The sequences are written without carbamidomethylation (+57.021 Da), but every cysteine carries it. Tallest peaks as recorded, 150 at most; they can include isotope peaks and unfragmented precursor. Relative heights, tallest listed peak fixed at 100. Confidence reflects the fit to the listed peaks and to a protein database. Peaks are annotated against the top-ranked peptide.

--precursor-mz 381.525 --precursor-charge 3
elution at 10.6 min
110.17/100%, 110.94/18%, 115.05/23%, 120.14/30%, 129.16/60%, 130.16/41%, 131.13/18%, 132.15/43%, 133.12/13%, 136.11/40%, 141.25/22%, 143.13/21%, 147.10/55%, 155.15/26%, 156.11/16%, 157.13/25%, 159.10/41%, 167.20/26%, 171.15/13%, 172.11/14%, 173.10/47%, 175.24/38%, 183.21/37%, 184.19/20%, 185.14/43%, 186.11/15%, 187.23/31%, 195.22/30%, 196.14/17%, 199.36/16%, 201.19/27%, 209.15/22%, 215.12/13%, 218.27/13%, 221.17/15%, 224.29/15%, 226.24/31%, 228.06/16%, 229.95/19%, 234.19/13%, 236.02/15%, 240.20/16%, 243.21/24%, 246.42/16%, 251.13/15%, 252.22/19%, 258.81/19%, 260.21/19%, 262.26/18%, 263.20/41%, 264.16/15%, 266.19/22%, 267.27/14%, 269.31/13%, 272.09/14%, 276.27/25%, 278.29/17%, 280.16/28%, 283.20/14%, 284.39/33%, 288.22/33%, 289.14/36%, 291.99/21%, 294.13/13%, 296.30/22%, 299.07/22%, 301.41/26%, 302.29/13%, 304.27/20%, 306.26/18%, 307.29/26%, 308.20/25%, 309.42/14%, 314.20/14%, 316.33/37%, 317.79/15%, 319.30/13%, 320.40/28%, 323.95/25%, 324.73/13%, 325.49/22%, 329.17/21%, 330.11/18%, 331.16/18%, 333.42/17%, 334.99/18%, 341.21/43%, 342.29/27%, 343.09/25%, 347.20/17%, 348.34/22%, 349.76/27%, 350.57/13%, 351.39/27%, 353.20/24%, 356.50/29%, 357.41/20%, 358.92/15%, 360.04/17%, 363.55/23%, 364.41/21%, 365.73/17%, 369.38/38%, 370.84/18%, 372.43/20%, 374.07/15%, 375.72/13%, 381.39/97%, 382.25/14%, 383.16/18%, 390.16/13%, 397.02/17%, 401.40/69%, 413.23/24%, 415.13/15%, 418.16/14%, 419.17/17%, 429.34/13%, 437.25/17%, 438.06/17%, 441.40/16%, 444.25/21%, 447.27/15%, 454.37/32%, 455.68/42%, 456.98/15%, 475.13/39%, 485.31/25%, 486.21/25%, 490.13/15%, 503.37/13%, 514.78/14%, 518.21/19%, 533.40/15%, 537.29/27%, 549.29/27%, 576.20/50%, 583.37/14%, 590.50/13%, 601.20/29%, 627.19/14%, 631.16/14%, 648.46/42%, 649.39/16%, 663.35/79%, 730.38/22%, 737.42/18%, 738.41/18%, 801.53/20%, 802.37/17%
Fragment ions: 147.10 is y1; 284.39 is y2; 341.21 is y3; 454.37 is y4; 730.38 is y6; 401.40 is y7(2+); 243.21 is b2; 413.23 is b4; 129.16 is y1-H2O; 110.17 is imm(H)
Possible sequences:
- NQVAEM[Oxidation]LGHK (prob. 99%)
Modified residues: oxidation on M6 | Elemental formula: C47H79N15O16S | Calculated mass: 1141.5550 Da | Bonds covered: 7 of 9 | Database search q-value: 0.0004 | From protein: WD repeat-containing protein 62 (WDR62, O43379) | Position in protein: 146-155 | Species: Homo sapiens | Order taken from the database: N1-Q2, E5-M6

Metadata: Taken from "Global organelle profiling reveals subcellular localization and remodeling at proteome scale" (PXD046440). Species in the dataset: Homo sapiens and Human coronavirus OC43. The sample: strain: HEK293; material: cells. Enzyme: trypsin. Mass spectrometer Orbitrap Fusion Lumos, fragmentation HCD. Fragment tolerance: 0.5 m/z.